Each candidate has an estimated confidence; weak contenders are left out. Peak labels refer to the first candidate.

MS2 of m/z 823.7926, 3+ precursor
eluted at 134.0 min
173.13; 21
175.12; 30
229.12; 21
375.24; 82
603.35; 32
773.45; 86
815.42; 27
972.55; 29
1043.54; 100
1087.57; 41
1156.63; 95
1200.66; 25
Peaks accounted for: y1 (175.12); internal DL (229.12); y3 (375.24); y5 (603.35); y7 (773.45); b7 (815.42); y9 (972.55); b9 (1043.54); y10 (1087.57); b10 (1156.63); y11 (1200.66)
Match: TIRDLDTVELILDAQGLLDSIR [90%]
Modified residues: none; Formula: C107H185N29O37; Calculated mass: 2468.3486 Da; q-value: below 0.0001; Order taken from the database: T1-T7, V8-E9, A14-Q15, G16-L17, L18-D19, S20-I21

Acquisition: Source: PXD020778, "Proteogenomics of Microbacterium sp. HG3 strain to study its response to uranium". Organism: Microbacterium sp. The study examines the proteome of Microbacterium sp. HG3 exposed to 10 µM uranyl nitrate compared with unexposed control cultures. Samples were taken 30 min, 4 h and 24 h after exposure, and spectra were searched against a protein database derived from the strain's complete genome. Proteins were separated by SDS-PAGE, gel bands were excised and digested with trypsin, and peptides were analysed by nanoLC-MS/MS with a 180-min gradient on a Q Exactive HF. Sample details: strain: HG3. Proteolysis was carried out with trypsin. The spectra were recorded on Q Exactive HF.